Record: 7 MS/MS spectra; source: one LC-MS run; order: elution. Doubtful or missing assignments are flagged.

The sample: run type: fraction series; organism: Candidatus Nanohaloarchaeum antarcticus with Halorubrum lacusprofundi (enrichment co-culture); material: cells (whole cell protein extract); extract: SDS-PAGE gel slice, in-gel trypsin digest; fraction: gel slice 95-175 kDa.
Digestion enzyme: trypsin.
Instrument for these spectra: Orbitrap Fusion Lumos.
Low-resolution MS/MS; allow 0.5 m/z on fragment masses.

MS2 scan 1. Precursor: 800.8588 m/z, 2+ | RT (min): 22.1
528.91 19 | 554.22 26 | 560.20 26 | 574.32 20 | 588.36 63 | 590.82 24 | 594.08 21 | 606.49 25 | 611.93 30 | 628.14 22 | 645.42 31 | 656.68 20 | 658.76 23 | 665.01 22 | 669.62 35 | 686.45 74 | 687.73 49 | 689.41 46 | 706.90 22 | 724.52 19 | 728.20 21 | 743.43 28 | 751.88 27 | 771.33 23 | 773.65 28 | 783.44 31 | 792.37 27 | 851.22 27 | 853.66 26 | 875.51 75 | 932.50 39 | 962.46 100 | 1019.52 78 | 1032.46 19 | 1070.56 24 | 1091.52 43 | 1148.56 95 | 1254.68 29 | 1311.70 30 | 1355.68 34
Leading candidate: STTYESGE(cam)TPTGGTR
Est. probability: 65%
Could also be: STTYE(cam)SGETPTGGTR (5%)
These differ only in where the modification sits.
Fragment assignments for the leading candidate: 554.22 is a5+, 588.36 is y6+, 656.68 is y12++, 689.41 is y7+, 706.90 is y13++, 875.51 is y8+, 932.50 is y9+, 1019.52 is y10+, 1148.56 is y11+, 1311.70 is y12+

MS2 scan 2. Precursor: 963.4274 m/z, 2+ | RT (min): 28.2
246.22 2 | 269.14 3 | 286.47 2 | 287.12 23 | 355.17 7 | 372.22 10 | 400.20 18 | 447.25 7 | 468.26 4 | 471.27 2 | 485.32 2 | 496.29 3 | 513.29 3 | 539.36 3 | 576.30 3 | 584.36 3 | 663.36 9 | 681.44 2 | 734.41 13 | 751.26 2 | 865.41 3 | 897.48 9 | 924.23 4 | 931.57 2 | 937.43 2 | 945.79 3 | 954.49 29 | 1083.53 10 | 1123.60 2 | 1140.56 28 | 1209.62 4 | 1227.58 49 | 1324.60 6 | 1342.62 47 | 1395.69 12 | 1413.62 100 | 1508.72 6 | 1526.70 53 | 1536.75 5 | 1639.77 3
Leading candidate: N(deam)GNIIADSGEGYASESNAR
Est. probability: 80%
Could also be: NGN(deam)IIADSGEGYASESNAR (15%)
These differ only in where the modification sits.
Fragment assignments for the leading candidate: 246.22 is y2+, 269.14 is b3-H2O+, 287.12 is b3+, 372.22 is a4+, 400.20 is b4+, 447.25 is y4+, 485.32 is a5+, 496.29 is b5-NH3+, 513.29 is b5+, 576.30 is y5+, 584.36 is b6+, 663.36 is y6+, 681.44 is b7-H2O+, 734.41 is y7+, 897.48 is y8+, 937.43 is y9-NH3+, 1083.53 is y10+, 1123.60 is y11-NH3+, 1140.56 is y11+, 1209.62 is y12-H2O+, 1227.58 is y12+, 1324.60 is y13-H2O+, 1342.62 is y13+, 1395.69 is y14-H2O+, 1413.62 is y14+, 1508.72 is y15-H2O+, 1526.70 is y15+, 1639.77 is y16+

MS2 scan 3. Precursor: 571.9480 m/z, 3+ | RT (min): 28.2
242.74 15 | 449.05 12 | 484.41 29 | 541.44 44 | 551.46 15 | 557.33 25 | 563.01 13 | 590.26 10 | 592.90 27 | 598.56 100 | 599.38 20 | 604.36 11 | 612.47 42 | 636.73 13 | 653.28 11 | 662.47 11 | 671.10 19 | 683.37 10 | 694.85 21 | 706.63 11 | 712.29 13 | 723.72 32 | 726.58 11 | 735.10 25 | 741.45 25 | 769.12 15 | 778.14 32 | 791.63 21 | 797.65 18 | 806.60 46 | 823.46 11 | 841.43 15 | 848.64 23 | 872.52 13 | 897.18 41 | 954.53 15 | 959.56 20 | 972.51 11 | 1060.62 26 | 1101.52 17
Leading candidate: TGDEIHTSMEAGPVIR picked at isotope +1
Est. probability: 99%
Could also be: none close
PTMs: none | Calculated monoisotopic mass: 1711.8199 Da
Fragment assignments: 242.74 is y4++, 484.41 is y4+, 541.44 is y5+, 551.46 is b10++, 612.47 is y6+, 653.28 is b6+, 741.45 is y7+, 769.12 is y14-H2O++, 778.14 is y14++, 797.65 is y15-H2O++, 806.60 is y15++, 823.46 is b8-H2O+, 841.43 is b8+, 872.52 is y8+, 959.56 is y9+, 972.51 is b9+, 1060.62 is y10+, 1101.52 is b10+

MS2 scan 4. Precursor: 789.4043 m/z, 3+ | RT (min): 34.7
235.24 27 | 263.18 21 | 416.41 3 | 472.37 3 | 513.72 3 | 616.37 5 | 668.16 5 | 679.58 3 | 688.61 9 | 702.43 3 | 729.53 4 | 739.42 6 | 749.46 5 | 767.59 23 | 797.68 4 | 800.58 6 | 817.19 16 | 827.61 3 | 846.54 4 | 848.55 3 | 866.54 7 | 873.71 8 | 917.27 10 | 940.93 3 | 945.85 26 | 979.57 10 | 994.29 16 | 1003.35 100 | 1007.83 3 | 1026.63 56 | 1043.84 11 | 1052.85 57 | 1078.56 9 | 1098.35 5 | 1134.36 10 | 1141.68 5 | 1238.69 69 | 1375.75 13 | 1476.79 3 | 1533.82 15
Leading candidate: VYVN(deam)GSLVGTHPDPEALAEQIR
Est. probability: 90%
Could also be: none close
PTMs: deamidation on N4 | Calculated monoisotopic mass: 2365.1914 Da
Fragment assignments: 235.24 is a2+, 263.18 is b2+, 416.41 is y3+, 513.72 is y9++, 616.37 is y5+, 679.58 is y12-H2O++, 688.61 is y12++, 729.53 is y6+, 767.59 is y14++, 800.58 is y7+, 817.19 is y15++, 873.71 is y16++, 917.27 is y17++, 945.85 is y18++, 994.29 is y19-H2O++, 1003.35 is y19++, 1026.63 is y9+, 1043.84 is y20-H2O++, 1052.85 is y20++, 1134.36 is y21++, 1141.68 is y10+, 1238.69 is y11+, 1375.75 is y12+, 1476.79 is y13+, 1533.82 is y14+

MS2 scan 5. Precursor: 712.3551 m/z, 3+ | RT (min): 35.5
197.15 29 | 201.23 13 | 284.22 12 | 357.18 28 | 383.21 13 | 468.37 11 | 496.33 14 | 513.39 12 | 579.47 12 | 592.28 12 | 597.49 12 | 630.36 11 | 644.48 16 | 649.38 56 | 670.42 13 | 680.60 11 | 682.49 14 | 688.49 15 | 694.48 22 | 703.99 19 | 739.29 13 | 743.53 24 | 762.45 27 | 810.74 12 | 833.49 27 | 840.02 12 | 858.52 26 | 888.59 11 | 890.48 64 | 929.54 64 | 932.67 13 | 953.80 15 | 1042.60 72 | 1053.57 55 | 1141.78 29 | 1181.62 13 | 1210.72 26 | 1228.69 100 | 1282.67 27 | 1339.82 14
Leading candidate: DLQVGPEITQYGALGGQMEK picked at isotope +1
Est. probability: 99%
Could also be: none close
PTMs: none | Calculated monoisotopic mass: 2133.0412 Da
Fragment assignments: 201.23 is a2+, 357.18 is b3+, 496.33 is b5-NH3+, 513.39 is b5+, 592.28 is y5+, 649.38 is y6+, 739.29 is b7+, 743.53 is b14++, 762.45 is y7+, 833.49 is y8+, 840.02 is y16++, 890.48 is y9+, 929.54 is b18++, 953.80 is y18++, 1053.57 is y10+, 1181.62 is y11+, 1282.67 is y12+

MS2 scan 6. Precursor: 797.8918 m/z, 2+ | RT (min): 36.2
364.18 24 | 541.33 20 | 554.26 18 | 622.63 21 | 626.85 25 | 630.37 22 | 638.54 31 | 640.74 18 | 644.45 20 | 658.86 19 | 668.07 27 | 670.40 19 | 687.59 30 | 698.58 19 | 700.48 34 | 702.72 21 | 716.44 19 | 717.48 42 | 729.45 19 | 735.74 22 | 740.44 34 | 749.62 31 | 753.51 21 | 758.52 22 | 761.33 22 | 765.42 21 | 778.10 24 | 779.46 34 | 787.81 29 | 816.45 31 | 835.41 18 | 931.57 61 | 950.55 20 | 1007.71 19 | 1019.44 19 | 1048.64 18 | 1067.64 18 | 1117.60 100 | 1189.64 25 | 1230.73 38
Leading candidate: AEYLWDVYHELR picked at isotope +1
Est. probability: 99%
Could also be: none close
PTMs: none | Calculated monoisotopic mass: 1592.7623 Da
Fragment assignments: 364.18 is b3+, 554.26 is y4+, 717.48 is y5+, 816.45 is y6+, 931.57 is y7+, 1117.60 is y8+, 1230.73 is y9+

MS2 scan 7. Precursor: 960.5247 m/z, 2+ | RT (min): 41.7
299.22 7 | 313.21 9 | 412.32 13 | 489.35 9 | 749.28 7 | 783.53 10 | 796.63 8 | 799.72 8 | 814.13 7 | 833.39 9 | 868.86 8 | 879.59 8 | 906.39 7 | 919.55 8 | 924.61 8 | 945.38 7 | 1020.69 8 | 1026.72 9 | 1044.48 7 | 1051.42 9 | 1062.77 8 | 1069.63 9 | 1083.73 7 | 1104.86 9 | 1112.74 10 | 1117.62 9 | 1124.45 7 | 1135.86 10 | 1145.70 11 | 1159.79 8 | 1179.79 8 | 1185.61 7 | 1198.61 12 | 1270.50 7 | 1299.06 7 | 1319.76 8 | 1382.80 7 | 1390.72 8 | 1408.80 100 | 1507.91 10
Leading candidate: VGAIAVPIFSGFGVDAAATR picked at isotope +1
Est. probability: 90%
Could also be: none close
PTMs: none | Calculated monoisotopic mass: 1918.0312 Da
Fragment assignments: 313.21 is a4+, 412.32 is b5+, 489.35 is y5+, 1051.42 is y11+, 1159.79 is b12+, 1198.61 is y12+, 1390.72 is y14-H2O+, 1408.80 is y14+, 1507.91 is y15+